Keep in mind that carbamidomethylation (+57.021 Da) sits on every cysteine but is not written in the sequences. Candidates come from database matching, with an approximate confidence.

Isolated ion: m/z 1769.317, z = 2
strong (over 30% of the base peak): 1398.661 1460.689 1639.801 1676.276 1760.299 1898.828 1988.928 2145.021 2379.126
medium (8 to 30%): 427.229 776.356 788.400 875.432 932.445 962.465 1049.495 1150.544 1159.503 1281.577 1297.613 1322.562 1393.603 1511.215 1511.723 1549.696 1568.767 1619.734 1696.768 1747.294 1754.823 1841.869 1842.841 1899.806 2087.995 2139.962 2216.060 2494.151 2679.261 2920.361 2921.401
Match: ADIGCTPGSGKDYAGVFSDAGLTFTSSSGQQTAQR
Certainty: near certain
Alternative assignments: nothing close
Chemical formula: C148H229N43O56S; Theoretical neutral mass: 3536.6114 Da; Matched intensity: 89%; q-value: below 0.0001; Protein: Complement C3 (C3, P01024); Protein positions: 623-657; Taxon: Homo sapiens; Neutral mass: 3536.619 Da
Interpreted peaks: 427.229 (int PGSGK) | 788.400 (y7) | 875.432 (y8) | 962.465 (y9) | 1049.495 (y10) | 1150.544 (y11) | 1159.503 (b12) | 1297.613 (y12) | 1322.562 (b13) | 1393.603 (b14) | 1398.661 (y13) | 1460.689 (y29++) | 1511.215 (y30++) | 1511.723 (y30++ M+1) | 1549.696 (b16) | 1568.767 (y15) | 1619.734 (y32++) | 1639.801 (y16) | 1676.276 (y33++) | 1696.768 (b17) | 1754.823 (y17) | 1760.299 (precursor-H2O++) | 1841.869 (y18) | 1898.828 (b19) | 1988.928 (y19) | 2087.995 (y20) | 2139.962 (b22) | 2145.021 (y21) | 2216.060 (y22) | 2379.126 (y23) | 2494.151 (y24) | 2679.261 (y26) | 2920.361 (y29)

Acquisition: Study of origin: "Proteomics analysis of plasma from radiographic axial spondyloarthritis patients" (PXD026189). Sample source (organism): Homo sapiens. Conditions of this sample: material: depleted plasma; treatment: adalimumab; clinical group: axial spondyloarthritis, non-responder. The digesting enzyme was trypsin. Note that the instrument was Q Exactive HF.